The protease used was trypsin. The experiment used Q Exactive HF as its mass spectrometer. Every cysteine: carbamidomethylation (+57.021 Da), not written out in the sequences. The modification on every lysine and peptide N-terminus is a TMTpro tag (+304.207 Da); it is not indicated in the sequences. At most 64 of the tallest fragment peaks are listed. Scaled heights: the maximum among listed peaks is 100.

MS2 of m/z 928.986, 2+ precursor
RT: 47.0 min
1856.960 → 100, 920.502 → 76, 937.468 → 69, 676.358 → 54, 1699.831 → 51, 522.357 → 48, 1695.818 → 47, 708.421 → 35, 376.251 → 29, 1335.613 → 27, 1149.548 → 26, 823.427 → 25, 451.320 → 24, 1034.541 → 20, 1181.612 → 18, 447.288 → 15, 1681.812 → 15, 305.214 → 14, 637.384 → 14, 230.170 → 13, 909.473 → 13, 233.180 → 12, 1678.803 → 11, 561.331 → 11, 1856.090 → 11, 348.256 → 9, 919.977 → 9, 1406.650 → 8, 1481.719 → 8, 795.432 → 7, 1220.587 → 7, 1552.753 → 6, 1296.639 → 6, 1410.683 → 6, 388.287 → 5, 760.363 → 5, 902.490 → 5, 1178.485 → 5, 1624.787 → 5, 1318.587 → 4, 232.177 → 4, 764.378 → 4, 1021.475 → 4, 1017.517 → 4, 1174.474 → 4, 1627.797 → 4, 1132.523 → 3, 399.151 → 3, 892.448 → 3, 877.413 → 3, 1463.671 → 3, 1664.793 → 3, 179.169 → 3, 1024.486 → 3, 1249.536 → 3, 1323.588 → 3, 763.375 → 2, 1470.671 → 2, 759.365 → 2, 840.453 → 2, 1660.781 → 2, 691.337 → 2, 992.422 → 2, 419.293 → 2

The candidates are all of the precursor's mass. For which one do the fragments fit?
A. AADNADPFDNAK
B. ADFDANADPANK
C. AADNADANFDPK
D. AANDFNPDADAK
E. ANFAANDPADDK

AANDFNPDADAK, choice D. b and y ion matches: 10 for A, 4 for B, 8 for C, 19 for D and 6 for E.

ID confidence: almost certain, 99%
Matched peaks: 305.21: tag ion | 348.26: a1 | 376.25: b1 | 399.15: int(PDAD) | 419.29: a2 | 447.29: b2 | 451.32: y1 | 522.36: y2 | 561.33: b3 | 637.38: y3 | 676.36: b4 | 708.42: y4 | 795.43: a5 | 823.43: b5 | 902.49: y6-H2O | 909.47: a6 | 919.98: prec-H2O²⁺ | 920.50: y6 | 937.47: b6 | 1017.52: y7-NH3 | 1132.52: b8-NH3 | 1149.55: b8 | 1181.61: y8 | 1220.59: b9 | 1296.64: y9 | 1318.59: b10-NH3 | 1335.61: b10 | 1406.65: b11 | 1410.68: y10 | 1481.72: y11 | 1856.96: prec